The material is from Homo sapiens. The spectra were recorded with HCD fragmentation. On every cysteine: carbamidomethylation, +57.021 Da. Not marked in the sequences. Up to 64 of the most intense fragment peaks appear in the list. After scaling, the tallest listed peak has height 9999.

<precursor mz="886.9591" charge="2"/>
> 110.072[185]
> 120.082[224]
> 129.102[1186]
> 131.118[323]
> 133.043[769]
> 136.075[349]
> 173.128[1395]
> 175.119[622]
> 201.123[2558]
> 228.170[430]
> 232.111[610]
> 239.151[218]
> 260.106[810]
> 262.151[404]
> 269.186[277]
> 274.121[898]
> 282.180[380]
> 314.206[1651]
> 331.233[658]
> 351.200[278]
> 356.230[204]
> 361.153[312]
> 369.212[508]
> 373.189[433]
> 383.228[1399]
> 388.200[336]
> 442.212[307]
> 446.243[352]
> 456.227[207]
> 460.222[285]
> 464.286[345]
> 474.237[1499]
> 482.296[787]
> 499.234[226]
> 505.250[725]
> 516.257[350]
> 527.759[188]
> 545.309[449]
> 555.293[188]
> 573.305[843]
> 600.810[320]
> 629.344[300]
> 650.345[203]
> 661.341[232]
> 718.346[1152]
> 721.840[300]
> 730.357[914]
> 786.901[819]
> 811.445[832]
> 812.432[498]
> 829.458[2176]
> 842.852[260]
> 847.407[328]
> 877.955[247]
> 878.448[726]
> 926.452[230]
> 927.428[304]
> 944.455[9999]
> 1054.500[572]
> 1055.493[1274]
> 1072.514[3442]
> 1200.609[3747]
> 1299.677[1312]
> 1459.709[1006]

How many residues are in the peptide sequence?
Residues: 16.

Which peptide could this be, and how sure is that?
SLLCVKQPEGGVGWSR 99%

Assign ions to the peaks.
y1 +R = 175.119, y2 +S = 262.151, y4 +GW = 505.250, y6 +GV = 661.341, y8 +EG = 847.407, y9 +P = 944.455, y10 +Q = 1072.514, y11 +K = 1200.609, y11(2+) = 600.810, y12 +V = 1299.677, y12(2+) = 650.345, y13 +C = 1459.709, y13(2+) = 730.357, y14(2+) +L = 786.901, b2 +SL = 201.123, b3 +L = 314.206, b4 +C = 474.237, b5 +V = 573.305, b7 +KQ = 829.458, y9-H2O = 926.452, y9-NH3 = 927.428, y10-H2O = 1054.500, y10-NH3 = 1055.493, y10-H2O(2+) = 527.759, y13-NH3(2+) = 721.840, b4-H2O = 456.227, b5-H2O = 555.293, b7-H2O = 811.445, b7-NH3 = 812.432, a2 = 173.128, a4 = 446.243, a5 = 545.309, prec-H2O(2+) = 877.955, prec-NH3(2+) = 878.448, int(VK) = 228.170, int(CV-CO) = 232.111, int(CV) = 260.106, int(LC) = 274.121, int(VKQ) = 356.230, int(LCV) = 373.189, int(CVK) = 388.200, int(CVKQ) = 516.257, imm C(cam) = 133.043

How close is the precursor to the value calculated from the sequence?
m/z calculated: 886.9592. Resulting error: -0.2 ppm.

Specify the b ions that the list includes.
b2, b3, b4, b5 and b7.

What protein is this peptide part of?
Endosialin (CD248, Q9HCU0), residues 210 to 225.